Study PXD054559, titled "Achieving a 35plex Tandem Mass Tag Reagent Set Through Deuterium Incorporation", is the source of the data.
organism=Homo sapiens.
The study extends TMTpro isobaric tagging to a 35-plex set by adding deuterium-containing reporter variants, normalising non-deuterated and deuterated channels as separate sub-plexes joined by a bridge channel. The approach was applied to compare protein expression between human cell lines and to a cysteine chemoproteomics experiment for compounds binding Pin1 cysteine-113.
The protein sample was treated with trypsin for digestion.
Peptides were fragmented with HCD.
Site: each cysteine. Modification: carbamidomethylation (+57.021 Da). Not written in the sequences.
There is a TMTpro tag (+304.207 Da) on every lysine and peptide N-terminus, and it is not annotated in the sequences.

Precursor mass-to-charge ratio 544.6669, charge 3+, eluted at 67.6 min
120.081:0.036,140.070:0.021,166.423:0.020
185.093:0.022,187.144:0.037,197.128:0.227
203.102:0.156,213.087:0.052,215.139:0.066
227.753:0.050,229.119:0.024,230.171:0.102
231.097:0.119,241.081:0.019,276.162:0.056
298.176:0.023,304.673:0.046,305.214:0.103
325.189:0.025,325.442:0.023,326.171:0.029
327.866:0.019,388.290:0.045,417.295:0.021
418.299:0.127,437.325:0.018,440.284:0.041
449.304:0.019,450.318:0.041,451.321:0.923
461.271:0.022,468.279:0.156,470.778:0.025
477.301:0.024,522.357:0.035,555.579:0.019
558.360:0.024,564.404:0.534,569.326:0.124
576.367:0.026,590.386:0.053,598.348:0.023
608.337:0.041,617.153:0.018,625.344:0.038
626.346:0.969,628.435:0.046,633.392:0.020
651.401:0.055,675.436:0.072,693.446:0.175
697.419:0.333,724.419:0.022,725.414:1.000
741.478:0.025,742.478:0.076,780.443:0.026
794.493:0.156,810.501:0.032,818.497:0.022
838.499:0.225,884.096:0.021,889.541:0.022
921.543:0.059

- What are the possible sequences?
  YTGVLTELK
Match probability: 0.99
Close rivals: none close

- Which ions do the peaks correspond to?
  [(187.144, "LT-CO internal"), (197.128, "LT-H2O internal"), (203.102, "TE-CO internal"), (213.087, "TE-H2O internal"), (215.139, "LT internal"), (231.097, "TE internal"), (305.214, "tag ion"), (440.284, "a1"), (451.321, "y1"), (468.279, "b1"), (564.404, "y2"), (569.326, "b2"), (598.348, "a3"), (608.337, "b3-H2O"), (626.346, "b3"), (675.436, "y3-H2O"), (693.446, "y3"), (697.419, "a4"), (725.414, "b4"), (794.493, "y4"), (810.501, "a5"), (838.499, "b5"), (921.543, "b6-H2O")]

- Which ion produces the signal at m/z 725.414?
  Ion: b4. m/z: 725.414. Corresponds to the first 4 residues (YTGV), charge 1+.

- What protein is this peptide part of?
  Glycine dehydrogenase (decarboxylating), mitochondrial (GLDC, P23378), residues 239 to 247.